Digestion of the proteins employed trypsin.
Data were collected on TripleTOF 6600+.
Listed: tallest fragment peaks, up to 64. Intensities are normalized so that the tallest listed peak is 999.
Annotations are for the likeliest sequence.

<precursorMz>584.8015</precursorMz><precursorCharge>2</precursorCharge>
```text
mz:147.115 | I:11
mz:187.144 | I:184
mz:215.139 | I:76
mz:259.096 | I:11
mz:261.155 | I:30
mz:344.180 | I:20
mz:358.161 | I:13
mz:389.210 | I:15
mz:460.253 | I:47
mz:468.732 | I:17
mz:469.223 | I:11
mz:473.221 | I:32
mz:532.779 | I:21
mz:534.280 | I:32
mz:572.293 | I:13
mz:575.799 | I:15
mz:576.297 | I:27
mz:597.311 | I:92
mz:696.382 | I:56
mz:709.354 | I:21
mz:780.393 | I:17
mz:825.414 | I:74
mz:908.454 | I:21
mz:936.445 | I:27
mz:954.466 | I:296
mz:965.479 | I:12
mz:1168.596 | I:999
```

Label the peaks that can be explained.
{"147.115": "y1", "261.155": "y3", "389.210": "y4", "460.253": "y5", "597.311": "y6", "696.382": "y7", "825.414": "y8", "954.466": "y9", "534.280": "y10(2+)", "215.139": "b2", "344.180": "b3", "473.221": "b4", "572.293": "b5", "709.354": "b6", "780.393": "b7", "908.454": "b8", "965.479": "b9", "936.445": "y9-H2O", "468.732": "y9-H2O(2+)", "469.223": "y9-NH3(2+)", "187.144": "a2", "575.799": "parent-H2O(2+)", "576.297": "parent-NH3(2+)", "1168.596": "parent", "358.161": "int(EEV)"}

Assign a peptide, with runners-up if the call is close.
TIEEVHAQGGK (confidence 99%)